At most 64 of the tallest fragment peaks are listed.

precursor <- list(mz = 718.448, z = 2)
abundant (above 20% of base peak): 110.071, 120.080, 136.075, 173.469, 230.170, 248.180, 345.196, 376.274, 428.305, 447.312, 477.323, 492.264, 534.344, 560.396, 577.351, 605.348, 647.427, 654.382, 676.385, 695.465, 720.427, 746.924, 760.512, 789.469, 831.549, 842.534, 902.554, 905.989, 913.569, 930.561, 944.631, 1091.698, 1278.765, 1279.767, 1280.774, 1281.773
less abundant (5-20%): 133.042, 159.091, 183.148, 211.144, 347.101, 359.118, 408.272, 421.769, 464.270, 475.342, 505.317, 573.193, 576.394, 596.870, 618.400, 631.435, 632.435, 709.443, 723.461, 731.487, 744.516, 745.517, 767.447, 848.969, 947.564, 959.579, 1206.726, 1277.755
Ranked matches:
  (tmt)-DFIAIIGTK(tmt) (0.99)
Modified residues: a TMT 6/10/11-plex tag on the N-terminus and a TMT 6/10/11-plex tag on K9
Molecular formula: C62[13C]8H116N12[15N]2O17
Calculated mass: 1434.8852 Da
Bond coverage: 8 of 8
Measured neutral mass: 1434.881 Da
Ions assigned:
376.27 → y1
230.17 → tag ion
676.39 → b4
789.47 → b5
647.43 → y4
831.55 → y6
534.34 → y3
605.35 → b3
492.26 → b2
902.55 → b6
345.20 → b1
120.08 → imm. F
760.51 → y5
1091.70 → y8
944.63 → y7
477.32 → y2
577.35 → a3
464.27 → a2
709.44 → parent-H2O++
959.58 → b7

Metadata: Sample origin: Thermochaetoides thermophila. Cleaved with trypsin. Spectra were acquired by HCD fragmentation; the instrument was Q Exactive Plus.